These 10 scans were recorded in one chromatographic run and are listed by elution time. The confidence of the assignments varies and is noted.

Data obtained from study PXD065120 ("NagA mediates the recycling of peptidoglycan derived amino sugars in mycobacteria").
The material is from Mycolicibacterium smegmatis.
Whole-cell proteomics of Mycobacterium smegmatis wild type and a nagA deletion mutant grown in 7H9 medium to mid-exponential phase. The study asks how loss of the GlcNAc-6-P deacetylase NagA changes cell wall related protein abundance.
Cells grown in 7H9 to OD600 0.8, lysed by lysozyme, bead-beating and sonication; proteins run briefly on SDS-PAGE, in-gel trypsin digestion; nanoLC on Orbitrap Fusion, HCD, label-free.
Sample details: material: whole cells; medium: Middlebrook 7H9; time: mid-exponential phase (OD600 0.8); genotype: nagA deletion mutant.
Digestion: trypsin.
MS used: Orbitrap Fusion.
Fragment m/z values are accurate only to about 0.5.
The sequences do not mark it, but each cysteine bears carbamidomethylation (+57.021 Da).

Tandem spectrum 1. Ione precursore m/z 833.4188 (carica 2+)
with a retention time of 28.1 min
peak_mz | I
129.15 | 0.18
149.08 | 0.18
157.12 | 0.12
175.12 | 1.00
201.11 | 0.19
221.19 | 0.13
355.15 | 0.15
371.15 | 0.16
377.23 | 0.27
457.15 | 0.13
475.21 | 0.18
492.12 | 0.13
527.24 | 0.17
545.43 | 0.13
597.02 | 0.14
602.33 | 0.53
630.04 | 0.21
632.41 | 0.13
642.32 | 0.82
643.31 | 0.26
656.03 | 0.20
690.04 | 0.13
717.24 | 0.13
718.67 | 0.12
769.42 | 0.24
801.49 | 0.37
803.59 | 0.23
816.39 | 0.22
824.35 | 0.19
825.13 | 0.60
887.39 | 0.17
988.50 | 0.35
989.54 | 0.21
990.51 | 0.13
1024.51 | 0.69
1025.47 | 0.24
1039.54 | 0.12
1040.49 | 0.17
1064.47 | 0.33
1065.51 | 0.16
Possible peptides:
* LREQDHGLDQALDR 99%
Elemental formula: C68H112N24O25; Error: +0.0 ppm; Measured neutral mass: 1664.823 Da
Interpreted peaks:
| m/z | ion |
|---|---|
| 157.12 | y1-18 |
| 175.12 | y1 |
| 371.15 | a3 |
| 457.15 | y4-17 |
| 475.21 | b8^2 |
| 527.24 | b4 |
| 597.02 | b10^2 |
| 602.33 | y5 |
| 632.41 | b11^2 |
| 642.32 | b5 |
| 643.31 | b5 13C |
| 717.24 | y6 |
| 824.35 | precursor-18^2 |
| 887.39 | y8 |
| 1024.51 | y9 |
| 1025.47 | y9 13C |
| 1064.47 | b9 |
| 1065.51 | b9 13C |

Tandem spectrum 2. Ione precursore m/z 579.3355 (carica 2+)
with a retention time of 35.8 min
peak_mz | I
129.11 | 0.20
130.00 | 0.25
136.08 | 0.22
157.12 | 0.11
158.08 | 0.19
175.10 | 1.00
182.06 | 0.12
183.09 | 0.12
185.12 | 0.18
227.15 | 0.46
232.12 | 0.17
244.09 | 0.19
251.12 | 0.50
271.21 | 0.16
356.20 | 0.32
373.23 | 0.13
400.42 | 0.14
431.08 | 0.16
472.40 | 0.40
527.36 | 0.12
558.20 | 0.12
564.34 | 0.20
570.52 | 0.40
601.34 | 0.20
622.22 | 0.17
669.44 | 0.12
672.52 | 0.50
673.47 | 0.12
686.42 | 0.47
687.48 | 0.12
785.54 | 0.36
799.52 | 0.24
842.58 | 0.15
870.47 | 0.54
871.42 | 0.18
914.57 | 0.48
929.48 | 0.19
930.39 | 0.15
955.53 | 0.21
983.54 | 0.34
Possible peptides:
* SREIAELAIR 99%
Elemental formula: C49H88N16O16; Error: +0.0 ppm; Measured neutral mass: 1156.656 Da
Interpreted peaks:
| m/z | ion |
|---|---|
| 157.12 | y1-18 |
| 158.08 | y1-17 |
| 175.10 | y1 |
| 227.15 | b2-17 |
| 244.09 | b2 |
| 271.21 | y2-17 |
| 356.20 | b3-17 |
| 373.23 | b3 |
| 400.42 | b7^2 |
| 472.40 | y4 |
| 570.52 | precursor-18^2 |
| 601.34 | y5 |
| 669.44 | b6-17 |
| 672.52 | y6 |
| 673.47 | y6 13C |
| 686.42 | b6 |
| 687.48 | b6 13C |
| 785.54 | y7 |
| 799.52 | b7 |
| 870.47 | b8 |
| 871.42 | b8 13C |
| 914.57 | y8 |
| 983.54 | b9 |

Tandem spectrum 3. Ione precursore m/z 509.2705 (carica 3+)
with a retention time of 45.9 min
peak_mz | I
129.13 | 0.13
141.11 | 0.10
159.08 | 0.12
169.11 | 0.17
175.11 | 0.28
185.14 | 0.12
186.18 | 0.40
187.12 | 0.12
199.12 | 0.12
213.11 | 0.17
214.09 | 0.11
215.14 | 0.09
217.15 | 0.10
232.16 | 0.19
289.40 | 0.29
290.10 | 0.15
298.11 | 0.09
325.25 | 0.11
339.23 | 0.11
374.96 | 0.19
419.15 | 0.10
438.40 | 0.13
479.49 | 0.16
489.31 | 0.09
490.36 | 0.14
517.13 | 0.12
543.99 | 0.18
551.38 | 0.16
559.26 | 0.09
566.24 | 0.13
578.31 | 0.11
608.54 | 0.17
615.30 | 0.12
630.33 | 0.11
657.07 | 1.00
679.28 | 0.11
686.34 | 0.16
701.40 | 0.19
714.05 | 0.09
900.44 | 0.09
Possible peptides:
* NVPEEERAEALLR 90%
Elemental formula: C64H108N20O23; Error: +0.0 ppm; Measured neutral mass: 1524.790 Da
Interpreted peaks:
| m/z | ion |
|---|---|
| 175.11 | y1 |
| 186.18 | a2 |
| 438.40 | y11^3 |
| 479.49 | y8^2 |
| 543.99 | y9^2 |
| 608.54 | y10^2 |
| 657.07 | y11^2 |

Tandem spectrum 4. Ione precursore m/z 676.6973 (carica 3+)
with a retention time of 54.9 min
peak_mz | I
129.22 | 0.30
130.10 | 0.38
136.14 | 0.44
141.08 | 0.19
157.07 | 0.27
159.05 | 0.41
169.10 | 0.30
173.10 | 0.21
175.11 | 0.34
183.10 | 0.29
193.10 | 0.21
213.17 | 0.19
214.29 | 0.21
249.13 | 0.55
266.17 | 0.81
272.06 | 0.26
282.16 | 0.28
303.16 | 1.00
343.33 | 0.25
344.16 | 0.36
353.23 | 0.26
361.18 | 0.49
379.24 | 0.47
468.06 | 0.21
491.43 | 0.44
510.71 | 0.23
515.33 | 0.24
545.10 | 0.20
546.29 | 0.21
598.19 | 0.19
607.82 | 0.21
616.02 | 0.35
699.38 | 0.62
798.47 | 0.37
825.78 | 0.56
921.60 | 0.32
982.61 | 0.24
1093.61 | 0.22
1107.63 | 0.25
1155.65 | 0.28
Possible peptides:
* HQIPALAAAGYHVLAPDQR 99%
Elemental formula: C91H142N28O25; Error: -0.0 ppm; Measured neutral mass: 2027.070 Da
Interpreted peaks:
| m/z | ion |
|---|---|
| 136.14 | immonium Y |
| 157.07 | y1-18 |
| 175.11 | y1 |
| 249.13 | b2-17 |
| 266.17 | b2 |
| 303.16 | y2 |
| 379.24 | b3 |
| 515.33 | y4 |
| 616.02 | b12^2 |
| 699.38 | y6 |
| 798.47 | y7 |
| 825.78 | y16^2 |
| 1093.61 | b11 |
| 1155.65 | y10 |

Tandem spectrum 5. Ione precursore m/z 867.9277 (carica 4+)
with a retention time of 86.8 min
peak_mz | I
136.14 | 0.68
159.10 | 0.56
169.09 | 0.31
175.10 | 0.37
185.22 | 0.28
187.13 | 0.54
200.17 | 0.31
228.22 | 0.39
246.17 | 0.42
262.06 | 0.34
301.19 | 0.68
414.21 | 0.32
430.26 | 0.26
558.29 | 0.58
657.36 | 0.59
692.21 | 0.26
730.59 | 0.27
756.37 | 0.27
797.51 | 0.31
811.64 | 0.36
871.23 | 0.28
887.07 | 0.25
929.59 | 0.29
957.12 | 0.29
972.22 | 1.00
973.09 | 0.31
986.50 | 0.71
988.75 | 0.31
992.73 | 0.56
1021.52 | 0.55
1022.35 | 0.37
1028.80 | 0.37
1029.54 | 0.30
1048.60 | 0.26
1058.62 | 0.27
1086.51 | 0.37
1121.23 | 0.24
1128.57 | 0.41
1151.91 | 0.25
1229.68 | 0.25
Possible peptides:
* SVNLASVASAFGGGGHPHAAGYSATGSADDVVQALAR 90%
Elemental formula: C148H230N46O51; Error: -0.0 ppm; Measured neutral mass: 3467.682 Da
Interpreted peaks:
| m/z | ion |
|---|---|
| 136.14 | immonium Y |
| 159.10 | a2 |
| 169.09 | b2-18 |
| 175.10 | y1 |
| 187.13 | b2 |
| 228.22 | y2-18 |
| 246.17 | y2 |
| 301.19 | b3 |
| 414.21 | b4 |
| 430.26 | y4 |
| 558.29 | y5 |
| 657.36 | y6 |
| 756.37 | y7 |
| 986.50 | y9 |
| 1028.80 | y21^2 |
| 1048.60 | b23^2 |
| 1086.51 | b12-18 |

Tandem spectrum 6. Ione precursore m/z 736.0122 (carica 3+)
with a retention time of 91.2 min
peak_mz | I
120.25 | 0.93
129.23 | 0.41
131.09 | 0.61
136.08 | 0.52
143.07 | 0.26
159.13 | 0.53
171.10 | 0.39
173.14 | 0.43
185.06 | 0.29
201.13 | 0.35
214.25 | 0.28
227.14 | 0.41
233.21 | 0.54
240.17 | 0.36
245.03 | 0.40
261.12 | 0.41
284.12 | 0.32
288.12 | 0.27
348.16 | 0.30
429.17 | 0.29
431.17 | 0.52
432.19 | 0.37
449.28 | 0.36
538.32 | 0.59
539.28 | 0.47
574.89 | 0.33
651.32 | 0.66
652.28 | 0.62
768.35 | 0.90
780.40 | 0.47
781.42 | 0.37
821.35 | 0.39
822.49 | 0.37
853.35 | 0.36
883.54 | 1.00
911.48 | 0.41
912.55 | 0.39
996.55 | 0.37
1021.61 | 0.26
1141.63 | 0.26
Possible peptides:
* SAEDLEKYETEMELSLYR 90%
Elemental formula: C95H148N22O36S; Error: +0.0 ppm; Measured neutral mass: 2205.015 Da
Interpreted peaks:
| m/z | ion |
|---|---|
| 131.09 | a2 |
| 136.08 | immonium Y |
| 159.13 | b2 |
| 288.12 | b3 |
| 538.32 | y4 |
| 651.32 | y5 |
| 780.40 | y6 |
| 911.48 | y7 |
| 1141.63 | y9 |

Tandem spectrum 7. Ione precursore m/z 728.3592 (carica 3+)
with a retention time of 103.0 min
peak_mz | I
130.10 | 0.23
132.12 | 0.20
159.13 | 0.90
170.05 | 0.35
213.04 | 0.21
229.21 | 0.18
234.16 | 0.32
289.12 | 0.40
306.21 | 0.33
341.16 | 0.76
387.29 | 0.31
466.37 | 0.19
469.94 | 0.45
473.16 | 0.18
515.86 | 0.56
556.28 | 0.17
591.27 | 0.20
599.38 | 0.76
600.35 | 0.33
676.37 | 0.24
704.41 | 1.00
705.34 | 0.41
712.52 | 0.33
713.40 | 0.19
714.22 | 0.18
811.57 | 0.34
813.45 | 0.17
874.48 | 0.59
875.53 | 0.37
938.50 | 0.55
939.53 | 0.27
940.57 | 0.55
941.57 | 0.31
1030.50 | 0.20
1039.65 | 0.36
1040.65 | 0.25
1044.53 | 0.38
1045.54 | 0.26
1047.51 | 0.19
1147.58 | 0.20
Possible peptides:
* WFSINHFDVVPDLM(+15.99)TFAK 60%
Measured neutral mass: 2182.056 Da
Interpreted peaks:
| m/z | ion |
|---|---|
| 130.10 | y1-17 |
| 159.13 | immonium W |
| 306.21 | a2 |
| 466.37 | y4 |
| 469.94 | y8^2 |
| 938.50 | y8 |
| 939.53 | y8 13C |
| 1030.50 | b8-17 |
| 1047.51 | b8 |

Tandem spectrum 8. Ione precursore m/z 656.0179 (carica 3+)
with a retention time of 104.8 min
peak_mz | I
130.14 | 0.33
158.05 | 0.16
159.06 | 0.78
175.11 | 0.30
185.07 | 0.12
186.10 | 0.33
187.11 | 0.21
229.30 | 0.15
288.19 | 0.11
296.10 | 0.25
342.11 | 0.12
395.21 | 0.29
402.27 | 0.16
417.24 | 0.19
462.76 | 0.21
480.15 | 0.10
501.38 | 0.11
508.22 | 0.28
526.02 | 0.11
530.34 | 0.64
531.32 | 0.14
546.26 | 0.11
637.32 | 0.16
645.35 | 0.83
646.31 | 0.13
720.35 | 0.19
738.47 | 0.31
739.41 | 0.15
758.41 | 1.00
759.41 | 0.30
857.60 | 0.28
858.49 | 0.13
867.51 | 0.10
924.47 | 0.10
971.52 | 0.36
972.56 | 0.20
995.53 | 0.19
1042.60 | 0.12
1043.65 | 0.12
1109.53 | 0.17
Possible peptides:
* ASHVIETWANVLDLLER 99%
Elemental formula: C88H140N24O27; Error: -0.1 ppm; Measured neutral mass: 1965.032 Da
Interpreted peaks:
| m/z | ion |
|---|---|
| 158.05 | y1-17 |
| 175.11 | y1 |
| 296.10 | b3 |
| 395.21 | b4 |
| 417.24 | y3 |
| 462.76 | b8^2 |
| 508.22 | b5 |
| 530.34 | y4 |
| 531.32 | y4 13C |
| 546.26 | b10-18^2 |
| 637.32 | b6 |
| 645.35 | y5 |
| 646.31 | y5 13C |
| 720.35 | b7-18 |
| 738.47 | b7 |
| 739.41 | b7 13C |
| 758.41 | y6 |
| 759.41 | y6 13C |
| 857.60 | y7 |
| 858.49 | y7 13C |
| 924.47 | b8 |
| 971.52 | y8 |
| 972.56 | y8 13C |
| 995.53 | b9 |
| 1042.60 | y9 |
| 1109.53 | b10 |

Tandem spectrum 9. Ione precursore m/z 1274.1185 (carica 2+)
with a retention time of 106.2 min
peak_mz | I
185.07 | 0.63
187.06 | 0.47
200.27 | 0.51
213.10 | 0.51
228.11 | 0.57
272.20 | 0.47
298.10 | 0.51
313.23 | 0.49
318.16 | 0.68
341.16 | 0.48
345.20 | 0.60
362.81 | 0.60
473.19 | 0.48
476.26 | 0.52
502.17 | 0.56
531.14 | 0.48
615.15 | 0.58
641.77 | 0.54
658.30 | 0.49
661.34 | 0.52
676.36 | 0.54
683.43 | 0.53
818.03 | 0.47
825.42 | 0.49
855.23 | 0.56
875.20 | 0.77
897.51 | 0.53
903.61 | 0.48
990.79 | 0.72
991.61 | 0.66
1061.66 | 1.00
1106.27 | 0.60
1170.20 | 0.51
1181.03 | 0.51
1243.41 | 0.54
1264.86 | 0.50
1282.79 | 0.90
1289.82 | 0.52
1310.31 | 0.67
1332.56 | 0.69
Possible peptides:
* MWITNGNLADVATVWAQTDDGIR 90%
Elemental formula: C111H171N31O36S; Error: +0.0 ppm; Measured neutral mass: 2546.222 Da
Interpreted peaks:
| m/z | ion |
|---|---|
| 318.16 | b2 |
| 345.20 | y3 |
| 676.36 | y6 |
| 875.20 | y8 |
| 1061.66 | y9 |
| 1264.86 | precursor-18^2 |
| 1332.56 | y12 |

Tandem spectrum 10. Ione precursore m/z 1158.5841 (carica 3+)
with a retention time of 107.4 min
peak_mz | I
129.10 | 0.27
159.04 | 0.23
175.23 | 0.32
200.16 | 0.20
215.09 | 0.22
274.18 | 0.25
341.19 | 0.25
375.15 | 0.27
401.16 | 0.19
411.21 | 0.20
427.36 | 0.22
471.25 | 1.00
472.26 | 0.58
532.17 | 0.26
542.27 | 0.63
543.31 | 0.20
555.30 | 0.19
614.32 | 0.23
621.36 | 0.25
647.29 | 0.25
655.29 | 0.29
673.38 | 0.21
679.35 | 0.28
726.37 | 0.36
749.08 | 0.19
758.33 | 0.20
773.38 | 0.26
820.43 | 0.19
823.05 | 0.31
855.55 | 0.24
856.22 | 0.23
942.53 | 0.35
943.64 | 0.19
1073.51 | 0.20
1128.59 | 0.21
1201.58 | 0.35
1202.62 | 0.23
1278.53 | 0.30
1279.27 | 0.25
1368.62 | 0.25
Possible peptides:
* VFATMAAAGVPMTHFGVGTAELLGAMSEALAPGAAR 90%
Elemental formula: C153H245N41O45S3; Error: -0.0 ppm; Measured neutral mass: 3472.730 Da
Interpreted peaks:
| m/z | ion |
|---|---|
| 159.04 | y3^2 |
| 175.23 | y1 |
| 401.16 | b4-18 |
| 471.25 | y5 |
| 532.17 | b5-18 |
| 542.27 | y6 |
| 543.31 | y6 13C |
| 621.36 | b6 |
| 655.29 | y7 |
| 726.37 | y8 |
| 820.43 | b9 |
| 855.55 | y9 |
| 942.53 | y10 |
| 943.64 | y10 13C |
| 1073.51 | y11 |
| 1201.58 | y13 |
| 1202.62 | y13 13C |
| 1278.53 | y26^2 |
| 1368.62 | b14-17 |